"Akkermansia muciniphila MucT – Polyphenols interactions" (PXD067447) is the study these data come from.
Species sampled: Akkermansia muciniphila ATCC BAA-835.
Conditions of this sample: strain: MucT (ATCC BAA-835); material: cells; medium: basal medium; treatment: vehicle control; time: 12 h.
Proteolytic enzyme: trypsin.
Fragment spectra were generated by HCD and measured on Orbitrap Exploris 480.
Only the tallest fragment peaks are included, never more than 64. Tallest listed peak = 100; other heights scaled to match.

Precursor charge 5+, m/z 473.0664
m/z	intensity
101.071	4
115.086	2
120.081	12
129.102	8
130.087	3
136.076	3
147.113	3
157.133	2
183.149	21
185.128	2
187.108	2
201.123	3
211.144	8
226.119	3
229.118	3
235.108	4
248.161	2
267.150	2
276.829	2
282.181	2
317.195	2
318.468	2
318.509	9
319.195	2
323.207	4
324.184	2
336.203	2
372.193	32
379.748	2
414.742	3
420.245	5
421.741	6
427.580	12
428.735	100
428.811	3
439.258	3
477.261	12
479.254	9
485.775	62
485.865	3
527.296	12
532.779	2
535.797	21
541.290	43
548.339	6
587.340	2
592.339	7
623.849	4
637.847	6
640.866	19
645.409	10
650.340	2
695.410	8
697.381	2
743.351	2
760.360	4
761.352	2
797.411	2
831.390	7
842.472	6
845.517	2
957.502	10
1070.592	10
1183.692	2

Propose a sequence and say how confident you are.
LRSDRDLPQPILDFFKTATK
Estimated confidence: 0.99
Runners-up: none

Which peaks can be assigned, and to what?
b_7++ 428.735
b_9++ 541.290
b_6++ 372.193
y_9++ 535.797
internal LP-CO 183.149
y_11++ 640.866
b_8++ 477.261
imm F 120.081
y_11+++ 427.580
y_8 957.502
y_9 1070.592
b_8+++ 318.509
y_8++ 479.254
y_6 695.410
internal LP 211.144
y_1-H2O 129.102
y_10++ 592.339
y_7 842.472
b_11-NH3++ 637.847
y_5 548.339
y_7++ 421.741
y_4 420.245
imm Q 101.071
internal DL 229.118
internal PILD 439.258
y_1 147.113
internal PQ 226.119
y_1-NH3 130.087
internal DL-CO 201.123
b_9-NH3++ 532.779
y_2 248.161
y_3 319.195

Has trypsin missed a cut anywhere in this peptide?
3, on the C-terminal side of R2, R5 and K16.